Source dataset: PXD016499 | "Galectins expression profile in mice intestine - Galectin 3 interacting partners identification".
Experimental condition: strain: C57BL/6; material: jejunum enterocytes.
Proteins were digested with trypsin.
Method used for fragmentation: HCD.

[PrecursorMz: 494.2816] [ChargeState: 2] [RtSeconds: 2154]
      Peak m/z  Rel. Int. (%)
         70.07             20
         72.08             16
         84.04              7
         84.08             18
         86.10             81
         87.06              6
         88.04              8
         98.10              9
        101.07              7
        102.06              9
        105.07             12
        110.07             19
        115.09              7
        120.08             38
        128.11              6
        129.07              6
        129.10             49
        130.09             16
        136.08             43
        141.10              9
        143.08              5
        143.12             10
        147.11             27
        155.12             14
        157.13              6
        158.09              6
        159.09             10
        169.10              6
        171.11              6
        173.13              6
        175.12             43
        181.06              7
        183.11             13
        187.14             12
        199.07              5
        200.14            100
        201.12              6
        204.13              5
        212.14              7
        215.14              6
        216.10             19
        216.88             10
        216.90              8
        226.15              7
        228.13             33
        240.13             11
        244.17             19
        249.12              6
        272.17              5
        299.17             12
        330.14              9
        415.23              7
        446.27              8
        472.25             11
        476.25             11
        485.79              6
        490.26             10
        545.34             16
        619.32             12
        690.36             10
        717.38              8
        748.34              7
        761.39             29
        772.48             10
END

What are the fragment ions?
| m/z | ion |
|---|---|
| 175.12 | y1 |
| 446.27 | y4 |
| 545.34 | y5 |
| 772.48 | y7 |
| 216.10 | b2 |
| 330.14 | b3 |
| 158.09 | y1-NH3 |
| 199.07 | b2-NH3 |
| 72.08 | imm(V) |
| 84.04 | imm(Q-NH3) |
| 86.10 | imm(L/I) |
| 87.06 | imm(N) |
| 101.07 | imm(Q) |

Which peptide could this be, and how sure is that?
SQNIVLSAR
ID confidence: near certain

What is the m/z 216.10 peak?
The peak at m/z 216.10 is b2: the first 2 residues (SQ), charge 1+.